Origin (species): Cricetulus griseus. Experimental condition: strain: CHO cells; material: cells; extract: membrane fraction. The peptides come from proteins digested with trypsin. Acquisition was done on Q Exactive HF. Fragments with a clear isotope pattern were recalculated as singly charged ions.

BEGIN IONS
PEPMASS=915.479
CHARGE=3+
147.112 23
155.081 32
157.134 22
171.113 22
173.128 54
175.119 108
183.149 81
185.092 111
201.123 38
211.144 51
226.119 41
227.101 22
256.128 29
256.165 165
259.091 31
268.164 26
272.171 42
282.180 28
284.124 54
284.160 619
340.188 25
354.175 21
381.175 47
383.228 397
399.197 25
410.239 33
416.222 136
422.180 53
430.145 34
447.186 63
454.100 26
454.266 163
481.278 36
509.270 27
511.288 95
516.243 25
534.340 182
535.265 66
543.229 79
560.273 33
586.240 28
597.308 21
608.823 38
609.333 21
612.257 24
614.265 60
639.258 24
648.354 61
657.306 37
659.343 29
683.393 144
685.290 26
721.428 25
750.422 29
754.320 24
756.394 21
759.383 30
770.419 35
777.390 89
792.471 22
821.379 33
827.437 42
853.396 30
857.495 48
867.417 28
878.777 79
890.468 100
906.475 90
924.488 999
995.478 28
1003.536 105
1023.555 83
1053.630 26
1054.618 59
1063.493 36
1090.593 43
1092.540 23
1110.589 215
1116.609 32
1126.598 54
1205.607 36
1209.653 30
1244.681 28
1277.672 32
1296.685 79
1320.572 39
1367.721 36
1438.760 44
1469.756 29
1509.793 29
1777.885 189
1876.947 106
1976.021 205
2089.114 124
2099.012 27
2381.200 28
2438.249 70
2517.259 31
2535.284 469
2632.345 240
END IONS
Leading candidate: [+42.0106]-AAVVAGPLAAGGEEAAASVSVPGSPGLPGSR, firm, 99%
Monoisotopic mass: 2743.4141 Da | Matched intensity: 49% | Backbone bonds with an ion: 18 of 30 | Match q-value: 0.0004
Fragment assignments: y10 = 924.488; b3 = 284.160; b4 = 383.228; y12 = 1110.589; a3 = 256.165; b5 = 454.266; y4 = 416.222; b2 = 185.092; y1 = 175.119; b6 = 511.288; y10-H2O = 906.475; y11 = 1023.555; int. PL-CO = 183.149; y14 = 1296.685; int. PL = 211.144; y16 = 1438.760; y9 = 827.437; int. AGP = 226.119; y15 = 1367.721; y8 = 770.419; int. PLAAG = 410.239; int. GP = 155.081; int. EE = 259.091; y13 = 1209.653; y17 = 1509.793; int. PLA = 282.180; int. PGSPGL = 509.270; int. GPL = 268.164; y4-NH3 = 399.197; b8 = 721.428; int. AV = 171.113